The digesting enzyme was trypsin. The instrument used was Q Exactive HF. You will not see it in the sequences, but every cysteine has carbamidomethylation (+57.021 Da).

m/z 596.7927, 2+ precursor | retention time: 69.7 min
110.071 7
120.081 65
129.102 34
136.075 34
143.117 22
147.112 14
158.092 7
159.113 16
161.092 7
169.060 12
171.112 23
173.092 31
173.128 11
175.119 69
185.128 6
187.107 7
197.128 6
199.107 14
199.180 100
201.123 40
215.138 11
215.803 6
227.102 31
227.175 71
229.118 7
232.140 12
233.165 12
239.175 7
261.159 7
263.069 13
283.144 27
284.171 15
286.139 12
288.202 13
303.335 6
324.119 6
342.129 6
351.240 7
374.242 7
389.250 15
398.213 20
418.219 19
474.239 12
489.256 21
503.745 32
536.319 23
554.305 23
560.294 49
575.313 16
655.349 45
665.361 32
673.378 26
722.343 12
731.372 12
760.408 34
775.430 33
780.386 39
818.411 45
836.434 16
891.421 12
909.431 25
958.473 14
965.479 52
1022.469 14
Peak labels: 175.119 is y1; 232.140 is y2; 418.219 is y3; 489.256 is y4; 560.294 is y5; 673.378 is y6; 760.408 is y7; 1022.469 is y9; 171.112 is b2; 286.139 is b3; 158.092 is y1-NH3; 958.473 is y9-CH4SO; 143.117 is a2
Plausible peptides:
#1 VADM(+15.99)SLAAWGR	firm, 99%
Modified residues: oxidation on M4
Chemical formula: C51H81N15O16S
Calculated mass: 1191.5706 Da
Mass error: +0.2 ppm
Share of listed intensity explained: 22%
Bond coverage: 9 of 10
Measured neutral mass: 1191.571 Da